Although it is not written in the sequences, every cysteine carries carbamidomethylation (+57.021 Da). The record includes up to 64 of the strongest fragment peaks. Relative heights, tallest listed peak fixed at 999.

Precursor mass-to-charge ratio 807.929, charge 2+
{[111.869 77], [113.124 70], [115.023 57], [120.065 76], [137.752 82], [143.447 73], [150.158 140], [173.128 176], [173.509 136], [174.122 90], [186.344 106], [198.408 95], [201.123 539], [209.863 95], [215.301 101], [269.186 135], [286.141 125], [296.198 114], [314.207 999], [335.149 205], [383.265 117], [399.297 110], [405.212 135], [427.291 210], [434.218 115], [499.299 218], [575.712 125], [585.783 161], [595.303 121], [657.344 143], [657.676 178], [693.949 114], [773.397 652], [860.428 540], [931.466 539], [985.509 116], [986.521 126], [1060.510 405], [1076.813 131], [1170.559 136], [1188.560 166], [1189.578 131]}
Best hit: SLLLQEASPELVCR
Conf.: 0.99
Other contenders: none close
Chemical formula: C69H119N19O23S; Share of listed intensity explained: 62%; Cleavages seen: 9 of 13; Organism: Equus caballus; Measured neutral mass: 1613.843 Da; Stretches of unproven order: S1-L2, P9-L11, C13-R14
What each peak is:
* 173.13 = a(2)
* 201.12 = b(2)
* 296.20 = b(3)-H2O
* 314.21 = b(3)
* 335.15 = y(2)
* 399.30 = a(4)
* 427.29 = b(4)
* 434.22 = y(3)
* 585.78 = y(10)-H2O++
* 773.40 = y(6)
* 860.43 = y(7)
* 931.47 = y(8)
* 1060.51 = y(9)
* 1170.56 = y(10)-H2O
* 1188.56 = y(10)

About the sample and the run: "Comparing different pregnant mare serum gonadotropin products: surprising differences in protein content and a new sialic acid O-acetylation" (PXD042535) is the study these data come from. This one is from Equus caballus. The sample: material: pregnant mare serum gonadotropin product; product: company C. Enzyme: trypsin. Spectrometer: Q Exactive.